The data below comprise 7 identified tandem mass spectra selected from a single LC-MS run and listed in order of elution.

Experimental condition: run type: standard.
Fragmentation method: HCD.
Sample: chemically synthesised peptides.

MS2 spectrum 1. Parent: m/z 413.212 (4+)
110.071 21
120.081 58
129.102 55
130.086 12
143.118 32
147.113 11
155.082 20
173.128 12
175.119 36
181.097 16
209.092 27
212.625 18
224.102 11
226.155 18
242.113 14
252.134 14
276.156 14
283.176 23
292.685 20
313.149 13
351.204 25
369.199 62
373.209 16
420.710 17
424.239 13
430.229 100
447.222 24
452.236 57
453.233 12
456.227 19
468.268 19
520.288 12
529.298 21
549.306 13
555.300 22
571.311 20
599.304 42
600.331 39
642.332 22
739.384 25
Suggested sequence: ARSHFPGSAPSSVGHR, 99%
Formula: C70H108N26O21
Explained intensity: 50%
What each peak is: 110.071 -> imm. H; 120.081 -> imm. F; 155.082 -> internal PG; 175.119 -> y1; 224.102 -> internal PGS-18; 242.113 -> internal PGS; 313.149 -> internal PGSA; 369.199 -> y3; 420.710 -> b8^2+; 424.239 -> a4; 447.222 -> b9-18^2+; 452.236 -> b4; 456.227 -> b9^2+; 468.268 -> y4; 555.300 -> y5; 571.311 -> a5; 599.304 -> b5; 642.332 -> y6; 739.384 -> y7

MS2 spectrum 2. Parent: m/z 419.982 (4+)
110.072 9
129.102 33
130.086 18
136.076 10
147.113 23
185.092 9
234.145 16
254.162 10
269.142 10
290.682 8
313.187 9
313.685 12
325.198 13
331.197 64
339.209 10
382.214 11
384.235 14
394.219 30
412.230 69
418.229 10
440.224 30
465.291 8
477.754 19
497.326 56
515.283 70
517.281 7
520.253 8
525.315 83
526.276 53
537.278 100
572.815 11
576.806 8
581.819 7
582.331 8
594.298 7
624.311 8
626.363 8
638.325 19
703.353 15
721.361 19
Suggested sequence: RPASLTPPRADPSPSK, 99%
Formula: C72H121N23O23
Explained intensity: 78%
What each peak is: 129.102 -> y1-18; 130.086 -> y1-17; 147.113 -> y1; 185.092 -> internal PS; 234.145 -> y2; 254.162 -> b2; 313.187 -> y3-18; 313.685 -> b6^2+; 325.198 -> b3; 331.197 -> y3; 384.235 -> a4; 394.219 -> b4-18; 412.230 -> b4; 418.229 -> y4; 440.224 -> internal PRAD; 477.754 -> y9^2+; 515.283 -> y5; 525.315 -> b5; 526.276 -> y10^2+; 537.278 -> internal PPRAD; 572.815 -> b11-18^2+; 576.806 -> y11^2+; 581.819 -> b11^2+; 624.311 -> internal PRADPS; 626.363 -> b6

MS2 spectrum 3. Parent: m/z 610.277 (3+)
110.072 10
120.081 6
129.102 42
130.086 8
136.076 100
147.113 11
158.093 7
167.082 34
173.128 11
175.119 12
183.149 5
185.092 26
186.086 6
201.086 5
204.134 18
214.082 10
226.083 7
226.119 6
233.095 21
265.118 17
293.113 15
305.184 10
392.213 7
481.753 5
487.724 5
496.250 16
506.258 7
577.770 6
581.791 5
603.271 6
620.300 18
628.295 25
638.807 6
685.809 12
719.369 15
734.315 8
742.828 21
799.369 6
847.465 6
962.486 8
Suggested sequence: EMYENAEDKVNNSTGK, 90%
Formula: C74H117N21O31S
Explained intensity: 60%
What each peak is: 129.102 -> y1-18; 130.086 -> y1-17; 136.076 -> imm. Y; 147.113 -> y1; 158.093 -> internal NA-28; 186.086 -> internal NA; 201.086 -> internal AE; 204.134 -> y2; 233.095 -> a2; 265.118 -> internal YE-28; 293.113 -> internal YE; 305.184 -> y3; 392.213 -> y4; 481.753 -> y9^2+; 506.258 -> y5; 581.791 -> y11^2+; 603.271 -> y6-17; 620.300 -> y6; 638.807 -> y12^2+; 719.369 -> y7; 847.465 -> y8; 962.486 -> y9

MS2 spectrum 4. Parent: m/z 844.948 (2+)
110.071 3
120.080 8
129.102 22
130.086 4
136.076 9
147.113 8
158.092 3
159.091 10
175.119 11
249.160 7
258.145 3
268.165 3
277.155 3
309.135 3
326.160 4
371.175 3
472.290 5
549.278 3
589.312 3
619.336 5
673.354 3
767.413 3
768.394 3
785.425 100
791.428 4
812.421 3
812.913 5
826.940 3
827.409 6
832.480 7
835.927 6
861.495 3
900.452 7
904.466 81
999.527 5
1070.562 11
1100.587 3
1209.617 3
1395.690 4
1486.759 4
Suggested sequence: YLWRAVDPVAAGSGAR, 90%
Formula: C76H117N23O21
Explained intensity: 74%
What each peak is: 136.076 -> imm. Y; 158.092 -> y1-17; 159.091 -> imm. W; 175.119 -> y1; 249.160 -> a2; 268.165 -> internal PVA; 277.155 -> b2; 589.312 -> y7; 619.336 -> b4; 673.354 -> b5-17; 767.413 -> y9-18; 768.394 -> y9-17; 785.425 -> y9; 835.927 -> parent-18^2+; 900.452 -> y10; 904.466 -> b7; 999.527 -> y11; 1070.562 -> y12; 1100.587 -> b9; 1209.617 -> y13-17; 1395.690 -> y14-17

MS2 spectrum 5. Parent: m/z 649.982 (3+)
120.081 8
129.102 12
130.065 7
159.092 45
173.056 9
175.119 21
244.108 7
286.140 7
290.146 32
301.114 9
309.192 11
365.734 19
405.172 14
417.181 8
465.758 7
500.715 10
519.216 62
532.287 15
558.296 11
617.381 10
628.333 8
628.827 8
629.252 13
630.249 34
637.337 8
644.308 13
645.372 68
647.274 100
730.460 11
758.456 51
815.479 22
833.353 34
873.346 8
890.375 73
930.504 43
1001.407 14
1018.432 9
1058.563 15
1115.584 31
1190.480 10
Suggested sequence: FRDLLLGDQGWQNDDR, 99%
Formula: C84H126N26O28
Explained intensity: 90%
What each peak is: 120.081 -> imm. F; 159.092 -> imm. W; 173.056 -> internal GD; 175.119 -> y1; 244.108 -> internal GW; 286.140 -> internal LGD; 290.146 -> y2; 301.114 -> internal GDQ; 405.172 -> y3; 417.181 -> y6^2+; 465.758 -> b8^2+; 500.715 -> y8-18^2+; 519.216 -> y4; 532.287 -> b4; 558.296 -> b10^2+; 617.381 -> a5; 630.249 -> y5-17; 644.308 -> parent-17^3+; 645.372 -> b5; 647.274 -> y5; 730.460 -> a6; 758.456 -> b6; 815.479 -> b7; 833.353 -> y6; 873.346 -> y7-17; 890.375 -> y7; 930.504 -> b8; 1001.407 -> y8-17; 1018.432 -> y8; 1058.563 -> b9; 1115.584 -> b10; 1190.480 -> y10

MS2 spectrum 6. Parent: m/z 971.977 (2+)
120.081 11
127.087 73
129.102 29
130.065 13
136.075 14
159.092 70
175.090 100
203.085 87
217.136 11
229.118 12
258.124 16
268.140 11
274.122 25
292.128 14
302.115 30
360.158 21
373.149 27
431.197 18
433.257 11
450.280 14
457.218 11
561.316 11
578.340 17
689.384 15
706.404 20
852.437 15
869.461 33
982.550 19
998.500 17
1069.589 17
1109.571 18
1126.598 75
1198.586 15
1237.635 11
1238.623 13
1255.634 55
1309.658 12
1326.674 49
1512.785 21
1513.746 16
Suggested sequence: AMLDWAEGSLYQQRFK, 99%
Formula: C88H131N23O25S
Explained intensity: 82%
What each peak is: 120.081 -> imm. F; 129.102 -> y1-18; 136.075 -> imm. Y; 159.092 -> imm. W; 175.090 -> a2; 203.085 -> b2; 229.118 -> internal LD; 258.124 -> internal WA; 292.128 -> internal YQ; 302.115 -> internal DW; 360.158 -> internal MLD; 373.149 -> internal DWA; 431.197 -> b4; 433.257 -> y3-17; 450.280 -> y3; 561.316 -> y4-17; 578.340 -> y4; 689.384 -> y5-17; 706.404 -> y5; 852.437 -> y6-17; 869.461 -> y6; 982.550 -> y7; 1069.589 -> y8; 1109.571 -> y9-17; 1126.598 -> y9; 1237.635 -> y10-18; 1238.623 -> y10-17; 1255.634 -> y10; 1309.658 -> y11-17; 1326.674 -> y11; 1512.785 -> y12

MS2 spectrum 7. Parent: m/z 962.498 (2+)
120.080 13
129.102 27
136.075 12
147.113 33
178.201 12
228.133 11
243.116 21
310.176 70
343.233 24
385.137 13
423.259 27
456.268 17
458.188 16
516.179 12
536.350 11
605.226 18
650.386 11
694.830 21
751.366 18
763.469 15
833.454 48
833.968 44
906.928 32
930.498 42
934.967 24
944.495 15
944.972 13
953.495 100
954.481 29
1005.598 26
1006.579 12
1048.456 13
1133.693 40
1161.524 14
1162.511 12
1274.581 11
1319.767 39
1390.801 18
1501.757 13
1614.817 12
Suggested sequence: EESGMAWKEILNLLYK, 99%
Formula: C88H138N20O26S
Explained intensity: 62%
What each peak is: 129.102 -> y1-18; 136.075 -> imm. Y; 147.113 -> y1; 228.133 -> internal LN; 310.176 -> y2; 385.137 -> b4-18; 423.259 -> y3; 516.179 -> b5-18; 536.350 -> y4; 605.226 -> b6; 650.386 -> y5; 694.830 -> b12^2+; 751.366 -> b13^2+; 763.469 -> y6; 833.454 -> y14^2+; 953.495 -> parent-18^2+; 1005.598 -> y8; 1133.693 -> y9; 1161.524 -> b10; 1319.767 -> y10; 1390.801 -> y11; 1614.817 -> b14